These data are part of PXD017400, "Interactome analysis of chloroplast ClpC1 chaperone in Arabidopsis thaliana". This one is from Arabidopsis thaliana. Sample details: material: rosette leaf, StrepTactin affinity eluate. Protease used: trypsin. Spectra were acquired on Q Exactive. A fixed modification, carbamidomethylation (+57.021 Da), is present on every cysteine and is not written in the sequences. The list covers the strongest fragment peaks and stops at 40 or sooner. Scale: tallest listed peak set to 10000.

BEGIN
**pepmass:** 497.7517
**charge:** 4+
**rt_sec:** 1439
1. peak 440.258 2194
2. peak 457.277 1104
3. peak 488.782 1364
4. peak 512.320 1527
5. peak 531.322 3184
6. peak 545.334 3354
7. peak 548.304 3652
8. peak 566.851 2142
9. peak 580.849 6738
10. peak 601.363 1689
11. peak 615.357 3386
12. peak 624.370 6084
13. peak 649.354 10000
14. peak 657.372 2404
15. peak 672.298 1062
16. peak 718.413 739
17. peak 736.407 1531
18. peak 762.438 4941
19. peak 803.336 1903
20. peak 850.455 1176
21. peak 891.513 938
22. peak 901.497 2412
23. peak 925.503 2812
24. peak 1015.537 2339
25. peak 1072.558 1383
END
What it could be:
#1 MKEGQNDIFYITGESKK	good
Modifications: none
Monoisotopic mass: 1986.9721 Da
Backbone bonds with an ion: 5 of 16
Neutral mass: 1986.978 Da
Fragment matches: 548.304 [y5]; 649.354 [y6 +T]; 762.438 [y7 +I]; 925.503 [y8 +Y]; 803.336 [b7]